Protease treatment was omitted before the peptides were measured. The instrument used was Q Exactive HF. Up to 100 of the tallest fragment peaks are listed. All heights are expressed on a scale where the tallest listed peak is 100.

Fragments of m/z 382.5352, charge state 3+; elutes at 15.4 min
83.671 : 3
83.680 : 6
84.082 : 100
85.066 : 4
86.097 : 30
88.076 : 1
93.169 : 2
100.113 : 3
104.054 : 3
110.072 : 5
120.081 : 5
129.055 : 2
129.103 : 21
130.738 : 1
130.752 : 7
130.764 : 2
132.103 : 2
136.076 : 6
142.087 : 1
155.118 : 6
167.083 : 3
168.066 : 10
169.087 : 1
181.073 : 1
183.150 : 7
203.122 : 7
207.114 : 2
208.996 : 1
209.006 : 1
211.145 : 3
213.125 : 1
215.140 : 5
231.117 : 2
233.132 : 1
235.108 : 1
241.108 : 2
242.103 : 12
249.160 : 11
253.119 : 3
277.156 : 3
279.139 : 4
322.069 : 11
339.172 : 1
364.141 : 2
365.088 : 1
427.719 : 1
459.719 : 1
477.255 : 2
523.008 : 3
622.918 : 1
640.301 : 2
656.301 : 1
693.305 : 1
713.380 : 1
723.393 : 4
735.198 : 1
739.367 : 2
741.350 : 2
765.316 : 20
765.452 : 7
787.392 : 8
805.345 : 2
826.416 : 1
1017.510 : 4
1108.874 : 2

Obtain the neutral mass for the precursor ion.
1144.584 Da. Working: subtract the proton mass 1.00728 from the m/z, then multiply by 3.

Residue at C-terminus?
Leucine or isoleucine (L/I).

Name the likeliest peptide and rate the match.
KVMSQRHM[Oxidation]I (99%)

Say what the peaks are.
mz,ion
84.08,immonium K-NH3
86.10,immonium L/I
104.05,immonium M
110.07,immonium H
132.10,y1
211.15,b2-NH3
215.14,y2-CH4SO
279.14,y2
427.72,y7-CH4SO++
459.72,y7++
713.38,b6-NH3
723.39,y6-CH4SO
787.39,y6
1017.51,y8

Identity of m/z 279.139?
Identity of m/z 279.139: y2 - the last 2 residues (MI), charge 1+.

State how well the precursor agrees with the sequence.
From the calculated m/z, 382.5354, an error of -0.7 ppm follows.

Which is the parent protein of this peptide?
TAR DNA-binding protein 43 (TARDBP, Q13148), residues 160 to 168.

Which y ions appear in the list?
y1, y2, y6, y7 and y8.